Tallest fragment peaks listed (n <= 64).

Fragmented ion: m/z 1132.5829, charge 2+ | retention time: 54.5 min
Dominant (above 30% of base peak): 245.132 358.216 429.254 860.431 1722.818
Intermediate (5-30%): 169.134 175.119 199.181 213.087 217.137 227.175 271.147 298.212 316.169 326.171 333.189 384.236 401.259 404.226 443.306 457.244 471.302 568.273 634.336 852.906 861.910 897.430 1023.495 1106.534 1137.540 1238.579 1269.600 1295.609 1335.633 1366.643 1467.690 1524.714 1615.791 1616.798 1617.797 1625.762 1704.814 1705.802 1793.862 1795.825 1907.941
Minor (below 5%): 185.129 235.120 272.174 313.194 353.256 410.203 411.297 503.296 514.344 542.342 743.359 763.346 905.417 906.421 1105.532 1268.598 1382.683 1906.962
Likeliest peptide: LMIIAPTGTAGTNYPEMVASAR
ID confidence: fairly high
Precursor mass error: +7.6 ppm; Backbone bonds with an ion: 18 of 21; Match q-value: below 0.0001; Species: Frankia alni
Fragment ions: y_1 +R (175.12); y_3 +SA (333.19); y_4 +A (404.23); y_5 +V (503.30); y_6 +M (634.34); y_8 +PE (860.43); y_9 +Y (1023.50); y_10 +N (1137.54); y_11 +T (1238.58); y_12 +G (1295.61); y_13 +A (1366.64); y_14 +T (1467.69); y_15 +G (1524.71); y_16 +T (1625.76); y_17 +P (1722.82); y_17^2+ (861.91); y_18 +A (1793.86); y_18^2+ (897.43); b_2 +LM (245.13); b_3 +I (358.22); b_4 +I (471.30); b_5 +A (542.34); y_17-H2O (1704.81); y_17-NH3 (1705.80); y_17-H2O^2+ (852.91); a_2 (217.14); a_4 (443.31); a_5 (514.34); int. IA (185.13); int. II-CO (199.18); int. II (227.18); int. IIA (298.21); int. MIIA (429.25)

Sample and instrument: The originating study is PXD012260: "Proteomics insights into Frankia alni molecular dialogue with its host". The origin of the sample is Frankia alni ACN14a. Conditions of this sample: strain: ACN14a. enzyme=trypsin. The instrument used was Q Exactive.